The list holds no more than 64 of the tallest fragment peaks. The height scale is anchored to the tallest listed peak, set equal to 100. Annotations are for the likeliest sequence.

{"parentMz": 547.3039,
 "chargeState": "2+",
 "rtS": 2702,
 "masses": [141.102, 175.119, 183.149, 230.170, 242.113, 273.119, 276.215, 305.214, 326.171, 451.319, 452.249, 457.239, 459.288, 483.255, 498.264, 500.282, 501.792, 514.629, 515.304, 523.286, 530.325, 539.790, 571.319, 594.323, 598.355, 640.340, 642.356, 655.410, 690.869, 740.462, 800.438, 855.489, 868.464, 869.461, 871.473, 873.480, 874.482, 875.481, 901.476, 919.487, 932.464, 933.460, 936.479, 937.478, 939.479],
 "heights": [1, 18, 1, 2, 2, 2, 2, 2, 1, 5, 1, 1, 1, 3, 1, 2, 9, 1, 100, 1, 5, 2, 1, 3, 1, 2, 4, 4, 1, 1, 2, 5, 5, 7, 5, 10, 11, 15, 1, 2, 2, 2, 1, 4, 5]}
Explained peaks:
ion	m/z
y1	175.119
y2-NH3	273.119
intact tag	305.214
b1	452.249
b2-CH4SO	459.288
y4-NH3	483.255
y4	500.282
p-CH4SO 2+	515.304
b2	523.286
b3-CH4SO	530.325
y5	571.319
b3	594.323
y6	642.356
b5-CH4SO	740.462
b6-CH4SO	855.489
b6-H2O	901.476
b6	919.487
Putative peptide: (tmtpro)-M(ox)AAPIDR
Certainty: fair
Other possibilities: none

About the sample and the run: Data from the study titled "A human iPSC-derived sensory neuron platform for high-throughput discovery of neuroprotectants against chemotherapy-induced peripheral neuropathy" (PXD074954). Source organism: Homo sapiens. The proteins had been digested by trypsin. MS/MS on Orbitrap Ascend, fragmentation by HCD.